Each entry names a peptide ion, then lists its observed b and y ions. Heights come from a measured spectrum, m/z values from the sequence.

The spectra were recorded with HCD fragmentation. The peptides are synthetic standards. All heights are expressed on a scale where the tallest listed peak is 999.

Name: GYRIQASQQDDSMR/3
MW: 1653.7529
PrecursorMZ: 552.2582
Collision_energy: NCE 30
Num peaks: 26
175.119 200 y1+
221.092 20 b2+
306.159 90 y2+
309.672 100 b5++
312.126 10 y5++
345.190 120 b6++
376.156 50 y6++
377.193 170 b3+
388.706 140 b7++
393.191 400 y3+
440.185 20 y7++
452.735 60 b8++
483.701 10 y8++
490.277 120 b4+
508.218 430 y4+
516.765 60 b9++
618.336 470 b5+
623.245 999 y5+
689.373 529 b6+
717.841 50 y12++
751.304 959 y6+
776.405 380 b7+
879.362 220 y7+
904.464 220 b8+
966.395 100 y8+
1037.432 50 y9+

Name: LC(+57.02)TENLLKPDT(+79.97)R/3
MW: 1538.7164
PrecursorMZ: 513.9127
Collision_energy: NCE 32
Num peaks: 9
175.119 869 y1+
274.122 999 b2+
356.133 170 y2+
568.213 679 y4+
618.255 849 b5+
696.308 260 y5+
713.823 420 y11++
731.339 390 b6+
809.392 360 y6+

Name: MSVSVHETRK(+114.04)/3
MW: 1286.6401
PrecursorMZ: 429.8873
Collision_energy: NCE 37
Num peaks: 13
219.080 80 b2+
261.156 50 y1+
392.707 999 y5++
417.257 70 y2+
442.241 90 y6++
485.757 160 y7++
518.305 589 y3+
535.291 50 y8++
578.807 40 y9++
647.347 949 y4+
784.406 969 y5+
883.474 170 y6+
970.506 440 y7+

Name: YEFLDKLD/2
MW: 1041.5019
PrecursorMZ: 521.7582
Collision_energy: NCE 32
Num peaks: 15
134.045 80 y1+
247.129 50 y2+
293.113 999 b2+
302.171 30 y5++
375.224 290 y3+
375.705 40 y6++
440.182 140 b3+
490.251 500 y4+
553.266 20 b4+
603.335 340 y5+
668.293 30 b5+
750.403 759 y6+
796.388 20 b6+
879.446 170 y7+
909.472 30 b7+

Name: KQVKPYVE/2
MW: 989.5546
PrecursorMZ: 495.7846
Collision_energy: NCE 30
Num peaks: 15
148.060 711 y1+
247.129 600 y2+
257.161 200 b2+
356.229 666 b3+
372.724 200 b6++
410.192 44 y3+
422.258 577 b7++
484.324 311 b4+
507.245 999 y4+
581.377 67 b5+
635.340 400 y5+
734.408 711 y6+
744.440 511 b6+
843.509 289 b7+
862.467 577 y7+

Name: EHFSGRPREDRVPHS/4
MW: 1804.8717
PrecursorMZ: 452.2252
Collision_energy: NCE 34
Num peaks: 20
106.050 270 y1+
243.109 70 y2+
267.109 240 b2+
298.169 50 y5++
340.162 60 y3+
355.683 100 y6++
366.181 60 b9+++
435.897 110 y11+++
456.557 40 b11+++
464.908 240 y12+++
484.246 30 b8++
513.931 999 y13+++
521.931 80 b13+++
546.781 70 y9++
548.768 50 b9++
559.617 160 y14+++
567.617 140 b14+++
595.331 70 y5+
696.858 40 y12++
710.358 30 y6+

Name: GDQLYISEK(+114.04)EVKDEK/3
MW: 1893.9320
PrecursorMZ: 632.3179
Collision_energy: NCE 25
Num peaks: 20
147.113 20 y1+
173.056 90 b2+
276.155 110 y2+
301.114 250 b3+
391.182 20 y3+
414.198 100 b4+
495.267 20 y7++
519.277 20 y4+
559.788 30 y8++
577.262 40 b5+
603.304 280 y9++
618.346 10 y5+
659.846 440 y10++
690.346 10 b6+
741.378 999 y11++
747.388 10 y6+
797.920 500 y12++
810.399 30 b13++
861.949 120 y13++
1205.601 30 y9+

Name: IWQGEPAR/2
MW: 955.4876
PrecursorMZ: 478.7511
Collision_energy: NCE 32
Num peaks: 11
175.119 70 y1+
246.156 10 y2+
300.171 230 b2+
329.169 10 y6++
343.209 220 y3+
422.209 50 y7++
428.229 20 b3+
472.251 30 y4+
529.273 559 y5+
657.331 999 y6+
843.411 160 y7+

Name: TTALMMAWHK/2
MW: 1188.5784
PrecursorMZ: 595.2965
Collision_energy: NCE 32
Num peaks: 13
147.113 230 y1+
203.103 400 b2+
274.140 310 b3+
402.188 50 y6++
458.730 80 y7++
470.251 260 y3+
494.249 180 y8++
541.288 320 y4+
544.773 70 y9++
672.329 579 y5+
803.369 869 y6+
916.453 559 y7+
987.490 999 y8+

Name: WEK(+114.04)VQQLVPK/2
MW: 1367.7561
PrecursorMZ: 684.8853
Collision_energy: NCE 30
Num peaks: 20
147.113 60 y1+
244.166 999 y2+
316.129 70 b2+
343.234 100 y3+
456.318 20 y4+
457.230 30 b6++
513.772 30 b7++
527.324 70 y8++
558.267 120 b3+
584.377 40 y5+
591.846 30 y9++
657.336 70 b4+
712.435 120 y6+
785.394 30 b5+
811.504 160 y7+
913.453 40 b6+
1026.537 70 b7+
1053.641 140 y8+
1125.605 200 b8+
1182.684 50 y9+

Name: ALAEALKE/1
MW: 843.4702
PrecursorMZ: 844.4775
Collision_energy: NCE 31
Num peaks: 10
185.128 210 b2+
256.166 260 b3+
276.155 569 y2+
385.208 500 b4+
389.239 260 y3+
456.245 999 b5+
460.277 280 y4+
569.329 270 b6+
589.319 150 y5+
660.356 130 y6+